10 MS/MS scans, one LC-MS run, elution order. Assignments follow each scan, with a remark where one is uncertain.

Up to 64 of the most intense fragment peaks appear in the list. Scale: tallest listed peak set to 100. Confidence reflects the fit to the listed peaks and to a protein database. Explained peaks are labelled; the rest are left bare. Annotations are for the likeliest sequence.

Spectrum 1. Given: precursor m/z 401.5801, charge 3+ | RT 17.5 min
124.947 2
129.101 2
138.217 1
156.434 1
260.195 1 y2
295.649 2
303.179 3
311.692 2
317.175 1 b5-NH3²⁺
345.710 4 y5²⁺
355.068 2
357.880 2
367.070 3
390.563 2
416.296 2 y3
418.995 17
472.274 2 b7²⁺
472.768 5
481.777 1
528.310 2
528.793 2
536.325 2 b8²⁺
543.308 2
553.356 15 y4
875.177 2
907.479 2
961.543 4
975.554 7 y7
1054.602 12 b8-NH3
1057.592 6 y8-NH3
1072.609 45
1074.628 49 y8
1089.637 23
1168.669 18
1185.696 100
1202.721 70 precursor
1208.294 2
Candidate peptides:
* KVREHHRKL [99%]
PTMs: none
Calculated mass: 1201.7156 Da
Share of listed intensity explained: 41%
Bonds covered: 7 of 8
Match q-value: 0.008
Precursor neutral mass: 1201.718 Da

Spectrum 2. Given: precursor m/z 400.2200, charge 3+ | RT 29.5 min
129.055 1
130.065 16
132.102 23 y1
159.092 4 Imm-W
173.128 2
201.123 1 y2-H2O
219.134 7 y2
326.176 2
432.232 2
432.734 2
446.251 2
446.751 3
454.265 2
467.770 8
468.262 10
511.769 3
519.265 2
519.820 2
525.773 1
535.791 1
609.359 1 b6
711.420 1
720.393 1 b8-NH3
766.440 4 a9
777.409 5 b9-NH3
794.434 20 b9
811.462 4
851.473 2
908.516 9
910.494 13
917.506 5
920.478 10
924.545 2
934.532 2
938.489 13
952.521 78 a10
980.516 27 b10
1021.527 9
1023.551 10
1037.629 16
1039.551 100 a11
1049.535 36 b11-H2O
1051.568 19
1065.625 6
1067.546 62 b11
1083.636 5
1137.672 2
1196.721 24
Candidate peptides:
* APRAGRGAGWSL [90%]
PTMs: none
Calculated mass: 1197.6367 Da
Share of listed intensity explained: 63%
Bonds covered: 4 of 11
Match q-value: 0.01
Precursor neutral mass: 1197.638 Da

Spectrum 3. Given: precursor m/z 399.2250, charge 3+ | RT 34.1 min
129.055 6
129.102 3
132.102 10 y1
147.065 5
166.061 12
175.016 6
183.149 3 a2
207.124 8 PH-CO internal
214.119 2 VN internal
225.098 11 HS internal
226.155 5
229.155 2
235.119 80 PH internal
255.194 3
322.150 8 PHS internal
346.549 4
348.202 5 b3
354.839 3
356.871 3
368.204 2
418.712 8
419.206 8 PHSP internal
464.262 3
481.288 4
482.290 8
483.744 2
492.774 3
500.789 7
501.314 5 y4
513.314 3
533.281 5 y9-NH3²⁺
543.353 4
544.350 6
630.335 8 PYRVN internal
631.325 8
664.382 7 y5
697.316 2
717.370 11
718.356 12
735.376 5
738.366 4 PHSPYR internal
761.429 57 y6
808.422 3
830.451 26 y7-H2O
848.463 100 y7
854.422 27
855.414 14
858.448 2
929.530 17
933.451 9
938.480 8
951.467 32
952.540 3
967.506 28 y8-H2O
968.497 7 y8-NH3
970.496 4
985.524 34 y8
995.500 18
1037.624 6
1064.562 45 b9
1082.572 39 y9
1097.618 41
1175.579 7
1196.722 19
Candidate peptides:
* IPHSPYRVNI [98%]
PTMs: none
Calculated mass: 1194.6509 Da
Share of listed intensity explained: 59%
Bonds covered: 7 of 9
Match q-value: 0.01
Precursor neutral mass: 1194.653 Da

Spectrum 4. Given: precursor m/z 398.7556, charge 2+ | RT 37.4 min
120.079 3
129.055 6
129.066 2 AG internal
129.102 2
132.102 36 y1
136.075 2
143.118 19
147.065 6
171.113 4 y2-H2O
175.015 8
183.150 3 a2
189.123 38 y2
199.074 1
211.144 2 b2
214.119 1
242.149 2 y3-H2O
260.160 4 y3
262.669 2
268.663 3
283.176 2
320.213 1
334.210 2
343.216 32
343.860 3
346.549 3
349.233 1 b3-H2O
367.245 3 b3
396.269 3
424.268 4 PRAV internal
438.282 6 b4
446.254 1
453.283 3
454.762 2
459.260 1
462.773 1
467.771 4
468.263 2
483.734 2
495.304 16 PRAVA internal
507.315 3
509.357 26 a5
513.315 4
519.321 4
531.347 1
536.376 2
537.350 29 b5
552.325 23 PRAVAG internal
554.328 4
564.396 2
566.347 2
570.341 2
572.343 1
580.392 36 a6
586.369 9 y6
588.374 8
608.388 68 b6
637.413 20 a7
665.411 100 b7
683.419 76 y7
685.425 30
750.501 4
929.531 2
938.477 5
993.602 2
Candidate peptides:
* LPRAVAGL [95%]
PTMs: none
Calculated mass: 795.4967 Da
Share of listed intensity explained: 73%
Bonds covered: 7 of 7
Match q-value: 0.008
Precursor neutral mass: 795.497 Da

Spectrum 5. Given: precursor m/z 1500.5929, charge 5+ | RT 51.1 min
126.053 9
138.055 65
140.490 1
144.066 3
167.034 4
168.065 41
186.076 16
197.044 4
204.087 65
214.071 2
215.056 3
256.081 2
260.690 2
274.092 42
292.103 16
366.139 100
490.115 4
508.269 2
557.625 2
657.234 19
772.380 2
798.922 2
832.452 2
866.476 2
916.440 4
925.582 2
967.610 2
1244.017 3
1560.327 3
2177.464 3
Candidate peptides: no reliable match
Precursor neutral mass: 7497.928 Da

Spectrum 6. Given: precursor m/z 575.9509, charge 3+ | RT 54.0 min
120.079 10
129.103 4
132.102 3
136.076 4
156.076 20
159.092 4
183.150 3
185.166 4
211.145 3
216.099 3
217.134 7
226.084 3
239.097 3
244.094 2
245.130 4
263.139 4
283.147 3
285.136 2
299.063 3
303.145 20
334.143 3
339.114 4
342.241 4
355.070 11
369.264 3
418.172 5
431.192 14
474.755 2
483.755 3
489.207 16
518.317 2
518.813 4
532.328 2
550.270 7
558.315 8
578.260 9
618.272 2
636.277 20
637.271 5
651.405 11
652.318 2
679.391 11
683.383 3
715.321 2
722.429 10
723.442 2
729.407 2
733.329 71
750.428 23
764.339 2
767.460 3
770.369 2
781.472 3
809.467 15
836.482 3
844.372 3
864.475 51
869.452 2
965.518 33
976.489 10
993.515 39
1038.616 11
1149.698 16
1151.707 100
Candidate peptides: not identified
Precursor neutral mass: 1724.831 Da

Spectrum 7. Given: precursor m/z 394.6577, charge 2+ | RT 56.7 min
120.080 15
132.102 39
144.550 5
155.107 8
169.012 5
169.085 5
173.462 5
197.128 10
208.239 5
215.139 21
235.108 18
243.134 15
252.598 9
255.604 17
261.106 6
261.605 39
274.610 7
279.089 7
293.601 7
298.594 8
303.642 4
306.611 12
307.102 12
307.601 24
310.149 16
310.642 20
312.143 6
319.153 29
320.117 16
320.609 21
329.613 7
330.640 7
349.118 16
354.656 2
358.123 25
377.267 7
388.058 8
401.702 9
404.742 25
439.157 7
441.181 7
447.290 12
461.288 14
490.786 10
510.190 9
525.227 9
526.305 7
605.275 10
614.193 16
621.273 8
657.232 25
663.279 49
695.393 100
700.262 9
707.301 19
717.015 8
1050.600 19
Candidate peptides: no peptide assigned
Precursor neutral mass: 787.301 Da

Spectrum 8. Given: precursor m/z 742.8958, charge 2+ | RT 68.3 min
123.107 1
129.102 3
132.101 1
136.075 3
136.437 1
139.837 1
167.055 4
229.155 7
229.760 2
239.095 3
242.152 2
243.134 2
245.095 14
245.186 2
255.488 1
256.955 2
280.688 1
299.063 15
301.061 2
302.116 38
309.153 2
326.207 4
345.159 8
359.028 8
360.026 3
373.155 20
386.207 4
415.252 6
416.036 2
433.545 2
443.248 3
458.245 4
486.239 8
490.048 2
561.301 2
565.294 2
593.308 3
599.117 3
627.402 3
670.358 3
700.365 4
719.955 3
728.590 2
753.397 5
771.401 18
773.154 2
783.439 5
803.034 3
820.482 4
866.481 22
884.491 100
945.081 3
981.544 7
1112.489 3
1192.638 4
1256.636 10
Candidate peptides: no confident match
Precursor neutral mass: 1483.777 Da

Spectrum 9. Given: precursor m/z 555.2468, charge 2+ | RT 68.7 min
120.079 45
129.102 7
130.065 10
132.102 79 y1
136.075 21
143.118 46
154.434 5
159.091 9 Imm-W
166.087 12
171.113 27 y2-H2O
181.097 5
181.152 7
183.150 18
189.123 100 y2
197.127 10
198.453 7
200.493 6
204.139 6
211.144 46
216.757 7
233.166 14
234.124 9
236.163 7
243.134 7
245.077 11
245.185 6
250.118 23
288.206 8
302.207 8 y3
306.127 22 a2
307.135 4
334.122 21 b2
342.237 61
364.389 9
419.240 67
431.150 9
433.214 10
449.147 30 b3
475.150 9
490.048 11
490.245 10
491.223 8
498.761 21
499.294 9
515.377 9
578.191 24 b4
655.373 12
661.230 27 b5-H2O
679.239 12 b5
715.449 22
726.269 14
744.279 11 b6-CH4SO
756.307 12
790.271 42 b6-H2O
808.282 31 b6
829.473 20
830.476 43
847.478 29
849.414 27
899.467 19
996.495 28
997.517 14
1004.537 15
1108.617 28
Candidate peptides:
* M[+15.9949]WDETELGL [98%]
PTMs: oxidation on M1
Calculated mass: 1108.4747 Da
Share of listed intensity explained: 34%
Bonds covered: 7 of 8
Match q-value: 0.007
Precursor neutral mass: 1108.479 Da

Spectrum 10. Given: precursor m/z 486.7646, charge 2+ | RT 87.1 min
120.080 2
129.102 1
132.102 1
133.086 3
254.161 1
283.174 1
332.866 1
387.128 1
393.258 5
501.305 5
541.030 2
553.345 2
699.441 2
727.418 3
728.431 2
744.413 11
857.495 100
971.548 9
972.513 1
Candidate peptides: no peptide assigned
Precursor neutral mass: 971.515 Da

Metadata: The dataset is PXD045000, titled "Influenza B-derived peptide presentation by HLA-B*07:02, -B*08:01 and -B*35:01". The biological material was derived from Homo sapiens. The study identifies influenza B virus peptides presented by HLA-B*07:02, -B*08:01 and -B*35:01, using C1R B-lymphoblastoid cells transfected with each allele, infected with influenza B or left uninfected, and profiling HLA class I immunopeptidomes. This deposit holds the uninfected C1R.B*07:02 and C1R.B*35:01 samples, each split into 9 peptide fraction pools. Recorded for this sample: strain: C1R.B*07:02; material: B-lymphoblastoid cells; genotype: transfected with HLA-B*07:02; treatment: uninfected; extract: HLA class I peptides immunopurified with W6/32 antibody; fraction: pool 7. The peptides under study were measured in the absence of a protease digestion step. The instrument in this experiment was Q Exactive.